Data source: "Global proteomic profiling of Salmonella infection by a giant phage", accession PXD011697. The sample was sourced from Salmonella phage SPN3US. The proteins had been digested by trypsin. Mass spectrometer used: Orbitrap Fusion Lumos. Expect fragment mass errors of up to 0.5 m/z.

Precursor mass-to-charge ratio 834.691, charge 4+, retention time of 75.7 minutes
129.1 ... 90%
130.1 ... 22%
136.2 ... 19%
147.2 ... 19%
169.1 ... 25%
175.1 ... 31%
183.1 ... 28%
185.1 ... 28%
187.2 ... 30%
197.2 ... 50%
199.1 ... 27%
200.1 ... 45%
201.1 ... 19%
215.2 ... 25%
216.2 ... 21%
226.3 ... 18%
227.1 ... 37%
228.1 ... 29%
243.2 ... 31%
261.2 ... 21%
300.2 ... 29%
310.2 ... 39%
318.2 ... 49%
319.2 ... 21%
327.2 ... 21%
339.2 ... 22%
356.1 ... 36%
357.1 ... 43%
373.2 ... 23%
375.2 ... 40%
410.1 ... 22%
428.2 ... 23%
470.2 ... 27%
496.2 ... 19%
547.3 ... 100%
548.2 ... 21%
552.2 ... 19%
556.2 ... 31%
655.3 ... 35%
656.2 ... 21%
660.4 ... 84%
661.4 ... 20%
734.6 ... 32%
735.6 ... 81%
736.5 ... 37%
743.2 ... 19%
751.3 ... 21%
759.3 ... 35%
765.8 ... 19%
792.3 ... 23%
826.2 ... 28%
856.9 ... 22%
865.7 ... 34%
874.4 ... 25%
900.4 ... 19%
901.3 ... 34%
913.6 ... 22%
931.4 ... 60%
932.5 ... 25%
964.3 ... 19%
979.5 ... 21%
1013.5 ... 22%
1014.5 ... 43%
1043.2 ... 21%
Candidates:
  AKPVLLEPIMK[+57.0215]VEVETPEENTGDVIGDLSR (prob. 0.30)
Ion assignments: 175.1 is y1, 183.1 is b2-17, 199.1 is b4^2, 200.1 is b2, 375.2 is y3, 547.3 is y5, 548.2 is y5 isotope, 660.4 is y6, 661.4 is y6 isotope, 751.3 is y14^2 or b7, 759.3 is y7, 874.4 is y8, 931.4 is y9, 932.5 is y9 isotope